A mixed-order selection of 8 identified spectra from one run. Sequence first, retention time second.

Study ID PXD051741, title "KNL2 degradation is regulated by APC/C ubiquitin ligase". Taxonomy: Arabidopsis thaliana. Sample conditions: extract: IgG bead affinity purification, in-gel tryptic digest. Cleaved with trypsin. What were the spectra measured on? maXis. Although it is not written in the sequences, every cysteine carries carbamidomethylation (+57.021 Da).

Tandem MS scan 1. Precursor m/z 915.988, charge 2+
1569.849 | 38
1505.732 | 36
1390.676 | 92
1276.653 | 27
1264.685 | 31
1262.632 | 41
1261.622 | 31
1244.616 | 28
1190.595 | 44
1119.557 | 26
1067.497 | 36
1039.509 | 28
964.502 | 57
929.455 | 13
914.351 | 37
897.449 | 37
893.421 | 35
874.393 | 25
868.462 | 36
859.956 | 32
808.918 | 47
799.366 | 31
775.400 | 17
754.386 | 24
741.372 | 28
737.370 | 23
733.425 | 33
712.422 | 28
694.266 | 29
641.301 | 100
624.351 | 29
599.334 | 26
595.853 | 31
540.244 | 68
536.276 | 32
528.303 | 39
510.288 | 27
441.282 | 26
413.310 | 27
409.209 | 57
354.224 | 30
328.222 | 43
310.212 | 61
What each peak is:
409.21  y3
540.24  y4
641.30  y5
754.39  y6
1119.56  y9
1190.60  y10
1261.62  y11
1390.68  y12
808.92  y14++
328.22  b3
712.42  b7
964.50  b9
595.85  b11++
1569.85  b14
1244.62  y11-NH3
310.21  b3-H2O
1262.63  y11 M+1
Possible sequences:
1) ITLLEAADHILTMFDK	99%
Retention time: 82.1 min

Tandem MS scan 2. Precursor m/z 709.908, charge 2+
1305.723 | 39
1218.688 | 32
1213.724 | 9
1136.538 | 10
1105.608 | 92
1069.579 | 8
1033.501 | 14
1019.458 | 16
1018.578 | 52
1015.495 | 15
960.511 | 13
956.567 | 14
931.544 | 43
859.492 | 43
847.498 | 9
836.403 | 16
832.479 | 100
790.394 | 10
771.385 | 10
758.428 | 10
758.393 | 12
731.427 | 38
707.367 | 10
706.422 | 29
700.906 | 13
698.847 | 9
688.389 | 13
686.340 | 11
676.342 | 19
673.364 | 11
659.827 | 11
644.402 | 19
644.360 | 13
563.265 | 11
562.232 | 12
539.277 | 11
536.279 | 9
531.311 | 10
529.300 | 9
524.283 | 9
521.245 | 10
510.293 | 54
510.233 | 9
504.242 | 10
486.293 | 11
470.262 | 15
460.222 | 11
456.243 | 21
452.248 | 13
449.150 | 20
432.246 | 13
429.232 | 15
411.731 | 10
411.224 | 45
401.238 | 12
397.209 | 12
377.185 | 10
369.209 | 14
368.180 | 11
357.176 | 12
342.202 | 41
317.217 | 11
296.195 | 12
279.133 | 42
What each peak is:
317.22  y3
432.25  y4
531.31  y5
644.40  y6
731.43  y7
832.48  y8
931.54  y9
1018.58  y10
1105.61  y11
1218.69  y12
1305.72  y13
401.24  b4
688.39  b7
644.36  y13-H2O++
296.20  b3-H2O
470.26  b5-H2O
700.91  precursor-H2O++
Possible sequences:
1) ISLSSVTSIVDGLK	99%
Retention time: 62.1 min

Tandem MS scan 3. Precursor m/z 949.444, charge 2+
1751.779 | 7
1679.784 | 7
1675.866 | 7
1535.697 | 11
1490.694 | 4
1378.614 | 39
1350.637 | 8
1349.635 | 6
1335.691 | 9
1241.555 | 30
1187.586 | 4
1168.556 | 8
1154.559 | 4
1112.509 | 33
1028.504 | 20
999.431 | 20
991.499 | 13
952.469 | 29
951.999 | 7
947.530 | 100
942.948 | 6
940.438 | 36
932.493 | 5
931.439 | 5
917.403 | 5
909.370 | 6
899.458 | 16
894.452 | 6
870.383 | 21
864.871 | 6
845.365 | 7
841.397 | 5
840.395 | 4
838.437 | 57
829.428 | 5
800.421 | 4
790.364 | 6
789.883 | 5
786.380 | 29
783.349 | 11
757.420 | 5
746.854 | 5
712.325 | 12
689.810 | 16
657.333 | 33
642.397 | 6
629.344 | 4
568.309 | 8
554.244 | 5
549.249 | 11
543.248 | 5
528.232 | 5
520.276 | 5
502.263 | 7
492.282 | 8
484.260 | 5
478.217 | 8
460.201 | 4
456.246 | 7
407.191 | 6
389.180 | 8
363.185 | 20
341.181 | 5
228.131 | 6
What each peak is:
363.19  y3
478.22  y4
549.25  y5
712.33  y6
783.35  y7
870.38  y8
999.43  y9
1112.51  y10
1241.56  y11
1378.61  y12
689.81  y12++
1679.78  y15
840.40  y15++
407.19  b4
520.28  b5
657.33  b6
786.38  b7
899.46  b8
1028.50  b9
1349.64  b12
1535.70  b14
1751.78  b16
460.20  y4-H2O
389.18  b4-H2O
502.26  b5-H2O
1168.56  b11-H2O
492.28  a5
629.34  a6
940.44  precursor-H2O++
1350.64  b12 M+1
Possible sequences:
1) AFTSLHELESAYADSEK	99%
Retention time: 45.0 min

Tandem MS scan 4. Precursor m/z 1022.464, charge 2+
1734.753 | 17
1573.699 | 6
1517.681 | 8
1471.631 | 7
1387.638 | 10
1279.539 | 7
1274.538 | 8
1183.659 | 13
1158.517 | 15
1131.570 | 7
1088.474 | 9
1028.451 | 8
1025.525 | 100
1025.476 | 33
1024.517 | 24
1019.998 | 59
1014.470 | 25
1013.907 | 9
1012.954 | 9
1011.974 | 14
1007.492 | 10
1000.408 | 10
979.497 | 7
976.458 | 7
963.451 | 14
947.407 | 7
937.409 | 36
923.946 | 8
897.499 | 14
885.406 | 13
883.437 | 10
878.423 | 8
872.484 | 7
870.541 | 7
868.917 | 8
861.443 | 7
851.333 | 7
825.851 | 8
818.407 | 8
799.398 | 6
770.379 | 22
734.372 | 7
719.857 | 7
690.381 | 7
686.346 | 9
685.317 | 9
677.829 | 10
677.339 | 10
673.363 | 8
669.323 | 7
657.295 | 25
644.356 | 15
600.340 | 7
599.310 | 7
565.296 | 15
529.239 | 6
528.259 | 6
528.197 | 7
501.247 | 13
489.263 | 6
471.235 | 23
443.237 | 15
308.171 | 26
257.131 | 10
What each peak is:
501.25  y3
799.40  y6
1088.47  y8
1274.54  y10
1387.64  y11
1573.70  y13
937.41  y15++
308.17  b3
471.24  b4
528.26  b5
657.30  b6
770.38  b7
885.41  b8
685.32  y11-H2O++
443.24  a4
Possible sequences:
1) VAHYGELDAECINAYYR	99%
Retention time: 41.9 min

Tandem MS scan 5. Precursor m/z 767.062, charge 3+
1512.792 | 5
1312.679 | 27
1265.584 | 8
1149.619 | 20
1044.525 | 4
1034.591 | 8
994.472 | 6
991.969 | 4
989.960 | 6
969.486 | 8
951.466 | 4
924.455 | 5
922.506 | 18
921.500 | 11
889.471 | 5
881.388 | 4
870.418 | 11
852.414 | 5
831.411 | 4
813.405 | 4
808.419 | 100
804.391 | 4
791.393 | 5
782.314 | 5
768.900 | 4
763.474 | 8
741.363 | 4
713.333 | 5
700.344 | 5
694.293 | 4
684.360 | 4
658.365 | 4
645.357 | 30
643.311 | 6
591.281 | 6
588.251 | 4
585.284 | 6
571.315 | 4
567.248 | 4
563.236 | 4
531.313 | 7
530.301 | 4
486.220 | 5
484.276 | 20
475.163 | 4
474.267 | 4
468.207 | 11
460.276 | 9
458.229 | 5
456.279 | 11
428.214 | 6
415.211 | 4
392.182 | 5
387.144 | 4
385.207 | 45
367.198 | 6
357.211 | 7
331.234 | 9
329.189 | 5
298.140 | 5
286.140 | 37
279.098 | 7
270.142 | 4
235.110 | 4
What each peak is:
331.23  y3
460.28  y4
531.31  y5
645.36  y6
808.42  y7
921.50  y8
1034.59  y9
1149.62  y10
1312.68  y11
1512.79  y13
286.14  b3
385.21  b4
484.28  b5
700.34  b7
1265.58  b12
791.39  y7-NH3
367.20  b4-H2O
870.42  b9-H2O
969.49  b10-H2O
357.21  a4
456.28  a5
279.10  int YD
392.18  int YDL
428.21  int NAEL
Possible sequences:
1) GVEVVSESTVYDLIYNAELAK	99%
Retention time: 72.5 min

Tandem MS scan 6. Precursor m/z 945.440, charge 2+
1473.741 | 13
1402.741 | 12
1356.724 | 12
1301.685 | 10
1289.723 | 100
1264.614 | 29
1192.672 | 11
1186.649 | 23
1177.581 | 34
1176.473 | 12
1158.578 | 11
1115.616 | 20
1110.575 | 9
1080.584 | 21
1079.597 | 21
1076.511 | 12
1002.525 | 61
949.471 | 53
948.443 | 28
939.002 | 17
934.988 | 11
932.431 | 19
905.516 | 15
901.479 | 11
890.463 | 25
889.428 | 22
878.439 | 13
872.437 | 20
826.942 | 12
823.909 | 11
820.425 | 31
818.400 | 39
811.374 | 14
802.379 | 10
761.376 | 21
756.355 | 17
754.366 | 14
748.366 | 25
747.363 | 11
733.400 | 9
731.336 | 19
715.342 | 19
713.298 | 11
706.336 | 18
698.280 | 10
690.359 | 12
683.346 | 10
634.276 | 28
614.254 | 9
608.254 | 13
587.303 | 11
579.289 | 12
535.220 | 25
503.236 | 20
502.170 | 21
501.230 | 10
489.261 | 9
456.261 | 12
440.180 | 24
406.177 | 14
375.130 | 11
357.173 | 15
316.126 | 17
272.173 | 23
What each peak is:
272.17  y2
733.40  y6
820.43  y7
949.47  y8
1177.58  y10
1264.61  y11
440.18  b3
713.30  b5
932.43  y8-NH3
608.25  b4-H2O
Possible sequences:
1) EYFWSDIESFINSPR	99%
Retention time: 76.7 min

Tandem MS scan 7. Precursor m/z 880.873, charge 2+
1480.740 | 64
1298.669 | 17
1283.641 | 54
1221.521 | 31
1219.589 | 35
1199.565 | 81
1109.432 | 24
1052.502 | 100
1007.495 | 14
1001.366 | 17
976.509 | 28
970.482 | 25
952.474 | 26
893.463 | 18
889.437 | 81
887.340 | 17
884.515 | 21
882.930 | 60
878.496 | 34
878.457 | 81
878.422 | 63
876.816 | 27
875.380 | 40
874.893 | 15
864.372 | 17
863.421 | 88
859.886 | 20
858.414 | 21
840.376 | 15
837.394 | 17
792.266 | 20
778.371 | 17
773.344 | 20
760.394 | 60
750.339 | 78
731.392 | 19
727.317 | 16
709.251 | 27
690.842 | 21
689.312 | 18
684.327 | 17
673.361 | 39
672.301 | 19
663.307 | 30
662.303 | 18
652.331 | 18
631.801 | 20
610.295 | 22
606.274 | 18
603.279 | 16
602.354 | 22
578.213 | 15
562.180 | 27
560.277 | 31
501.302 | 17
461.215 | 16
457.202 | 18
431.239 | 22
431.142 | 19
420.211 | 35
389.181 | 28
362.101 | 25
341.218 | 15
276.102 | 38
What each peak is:
431.24  y3
560.28  y4
673.36  y5
760.39  y6
889.44  y7
1052.50  y8
1199.57  y9
362.10  b3
562.18  b5
709.25  b6
431.14  int DDAE
Possible sequences:
1) MDDAEFYESLEQQR	99%
Retention time: 51.0 min

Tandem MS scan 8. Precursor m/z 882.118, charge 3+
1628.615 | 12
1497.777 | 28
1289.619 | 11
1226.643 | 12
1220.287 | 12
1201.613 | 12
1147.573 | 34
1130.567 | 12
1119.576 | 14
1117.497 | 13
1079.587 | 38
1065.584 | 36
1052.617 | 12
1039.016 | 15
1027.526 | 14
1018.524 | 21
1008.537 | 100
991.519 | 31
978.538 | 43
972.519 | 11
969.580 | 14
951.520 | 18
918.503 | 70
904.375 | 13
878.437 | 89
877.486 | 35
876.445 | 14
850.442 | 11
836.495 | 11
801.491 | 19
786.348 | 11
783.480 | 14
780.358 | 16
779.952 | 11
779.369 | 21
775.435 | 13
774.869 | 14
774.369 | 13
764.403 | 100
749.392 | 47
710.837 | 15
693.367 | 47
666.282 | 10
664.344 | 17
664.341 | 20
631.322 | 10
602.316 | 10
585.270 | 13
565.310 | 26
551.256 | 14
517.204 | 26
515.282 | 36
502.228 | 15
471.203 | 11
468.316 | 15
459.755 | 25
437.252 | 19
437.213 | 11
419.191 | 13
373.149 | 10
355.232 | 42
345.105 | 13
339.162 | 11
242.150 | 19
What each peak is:
437.25  y3
565.31  y4
693.37  y5
764.40  y6
877.49  y7
978.54  y8
1079.59  y9
1226.64  y10
1497.78  y13
749.39  y13++
242.15  b2
355.23  b3
468.32  b4
775.44  b7
1018.52  b9
1147.57  b10
1130.57  b10-NH3
1119.58  a10
876.45  precursor-NH3+++
373.15  int GWE
419.19  int PSSF
Possible sequences:
1) LQLLGSYGWEPSSFTTLAQQYVR	99%
Retention time: 72.7 min